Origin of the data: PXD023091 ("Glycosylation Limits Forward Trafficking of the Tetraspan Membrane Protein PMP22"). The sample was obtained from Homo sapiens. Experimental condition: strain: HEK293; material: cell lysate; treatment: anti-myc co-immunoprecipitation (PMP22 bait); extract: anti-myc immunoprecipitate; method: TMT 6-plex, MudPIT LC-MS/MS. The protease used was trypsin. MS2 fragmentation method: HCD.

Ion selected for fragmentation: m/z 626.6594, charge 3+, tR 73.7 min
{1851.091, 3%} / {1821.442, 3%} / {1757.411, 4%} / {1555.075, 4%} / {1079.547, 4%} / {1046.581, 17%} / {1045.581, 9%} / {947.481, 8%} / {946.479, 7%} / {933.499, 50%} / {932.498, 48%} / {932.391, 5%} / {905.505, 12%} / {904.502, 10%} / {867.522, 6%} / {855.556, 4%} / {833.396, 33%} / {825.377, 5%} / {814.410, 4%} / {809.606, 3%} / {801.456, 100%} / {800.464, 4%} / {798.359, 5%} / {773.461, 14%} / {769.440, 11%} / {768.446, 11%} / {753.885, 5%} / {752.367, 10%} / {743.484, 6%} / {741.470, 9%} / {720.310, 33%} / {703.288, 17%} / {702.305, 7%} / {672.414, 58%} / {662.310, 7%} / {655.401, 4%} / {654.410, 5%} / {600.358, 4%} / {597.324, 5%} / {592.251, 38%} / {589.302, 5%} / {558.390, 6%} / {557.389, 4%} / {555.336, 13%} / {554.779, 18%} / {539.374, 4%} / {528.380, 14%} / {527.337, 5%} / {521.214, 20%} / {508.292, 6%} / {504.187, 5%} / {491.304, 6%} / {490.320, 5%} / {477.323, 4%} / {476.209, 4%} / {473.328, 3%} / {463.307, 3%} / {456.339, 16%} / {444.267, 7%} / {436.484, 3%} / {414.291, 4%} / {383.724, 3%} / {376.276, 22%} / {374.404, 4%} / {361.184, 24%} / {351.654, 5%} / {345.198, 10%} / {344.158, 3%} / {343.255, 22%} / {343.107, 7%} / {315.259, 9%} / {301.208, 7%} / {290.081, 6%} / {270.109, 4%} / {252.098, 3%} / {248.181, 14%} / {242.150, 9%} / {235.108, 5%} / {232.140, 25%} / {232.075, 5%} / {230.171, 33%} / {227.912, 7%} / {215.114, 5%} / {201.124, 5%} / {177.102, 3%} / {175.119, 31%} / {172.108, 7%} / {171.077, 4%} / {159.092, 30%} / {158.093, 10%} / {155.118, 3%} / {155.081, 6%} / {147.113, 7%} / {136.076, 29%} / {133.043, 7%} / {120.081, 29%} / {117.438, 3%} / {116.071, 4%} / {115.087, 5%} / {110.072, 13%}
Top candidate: [TMT6plex]-ILTDEMLLQAC[Carbamidomethyl]EGR
Certainty: 0.99
Theoretical neutral mass: 1876.9590 Da | Cleavages seen: 13 of 13 | Protein: G patch domain-containing protein 4 (GPATCH4, Q5T3I0) | Taxon: Homo sapiens | Neutral mass: 1876.956 Da
Peak identities: 801.456 -> b5, 672.414 -> b4, 933.499 -> b6+i, 932.498 -> b6, 592.251 -> y5, 720.310 -> y6, 833.396 -> y7, 230.171 -> whole tag, 175.119 -> y1, 232.140 -> y2, 361.184 -> y3, 343.255 -> b1, 521.214 -> y4, 703.288 -> y6-NH3, 456.339 -> b2, 773.461 -> a5, 905.505 -> a6+i, 904.502 -> a6, 158.093 -> y1-NH3, 315.259 -> a1, 242.150 -> LQ internal, 1045.581 -> b7, 133.043 -> Imm-C(cam), 702.305 -> y6-H2O, 946.479 -> y8, 290.081 -> C[Carbamidomethyl]E internal, 351.654 -> y6-H2O^2, 504.187 -> y4-NH3, 215.114 -> y2-NH3, 232.075 -> AC[Carbamidomethyl] internal, 557.389 -> b3, 539.374 -> b3-H2O, 344.158 -> y3-NH3